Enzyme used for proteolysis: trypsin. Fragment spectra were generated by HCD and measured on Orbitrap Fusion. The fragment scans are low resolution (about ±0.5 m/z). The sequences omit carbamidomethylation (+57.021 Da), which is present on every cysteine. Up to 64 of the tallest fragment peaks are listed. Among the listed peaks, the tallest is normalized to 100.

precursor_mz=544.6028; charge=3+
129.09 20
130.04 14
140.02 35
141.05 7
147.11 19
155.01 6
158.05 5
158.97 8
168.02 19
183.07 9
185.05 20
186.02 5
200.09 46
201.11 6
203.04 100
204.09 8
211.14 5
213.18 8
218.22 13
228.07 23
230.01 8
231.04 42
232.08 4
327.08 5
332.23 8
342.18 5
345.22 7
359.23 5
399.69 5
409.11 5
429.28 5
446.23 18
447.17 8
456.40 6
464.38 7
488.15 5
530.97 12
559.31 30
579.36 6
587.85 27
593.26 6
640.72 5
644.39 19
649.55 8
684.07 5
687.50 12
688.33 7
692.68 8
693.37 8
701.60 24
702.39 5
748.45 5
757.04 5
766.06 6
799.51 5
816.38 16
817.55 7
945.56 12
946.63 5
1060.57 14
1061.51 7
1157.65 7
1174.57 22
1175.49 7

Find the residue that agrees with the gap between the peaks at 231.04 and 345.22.
The interval measures 114.18 and matches asparagine (N), residue mass 114.04.

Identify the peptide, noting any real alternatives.
TENLNDEEKLNNAK (99%)

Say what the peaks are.
y(1)-18 = 129.09, y(1) = 147.11, y(2)-18 = 200.09, a(2) = 203.04, b(2)-18 = 213.18, y(2) = 218.22, b(2) = 231.04, b(3)-18 = 327.08, y(3) = 332.23, b(3) = 345.22, y(4)-17 = 429.28, y(4) = 446.23, y(9)^2 = 530.97, y(5) = 559.31, y(10)^2 = 587.85, y(11)^2 = 644.39, y(6) = 687.50, y(6) isotope = 688.33, y(12)^2 = 701.60, y(13)-18^2 = 757.04, y(13)^2 = 766.06, y(7)-17 = 799.51, b(7) = 816.38, b(7) isotope = 817.55, y(8) = 945.56, y(8) isotope = 946.63, y(9) = 1060.57, y(9) isotope = 1061.51, y(10) = 1174.57, y(10) isotope = 1175.49